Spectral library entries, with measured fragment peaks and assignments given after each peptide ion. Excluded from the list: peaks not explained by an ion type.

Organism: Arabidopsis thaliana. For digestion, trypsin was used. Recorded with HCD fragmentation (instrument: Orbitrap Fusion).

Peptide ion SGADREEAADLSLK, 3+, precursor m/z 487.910
117.066 | 3005 (a2) / 129.102 | 2695 (y1-H2O) / 130.086 | 2742 (y1-NH3) / 145.061 | 5698 (b2) / 147.113 | 3167 (y1)
173.128 | 1081 (internal-LS-CO) / 201.123 | 2537 (internal-LS) / 260.197 | 2981 (y2) / 347.228 | 3381 (y3) / 460.313 | 3716 (y4)
575.341 | 2849 (y5) / 623.819 | 5425 (y11^2) / 646.381 | 3613 (y6) / 650.329 | 1179 (y12-H2O^2) / 659.334 | 5688 (y12^2)
687.848 | 10000 (y13^2) / 717.415 | 2452 (y7) / 745.305 | 1997 (b7) / 816.346 | 1560 (b8) / 1115.504 | 1877 (b11)
Estimated confidence: 99%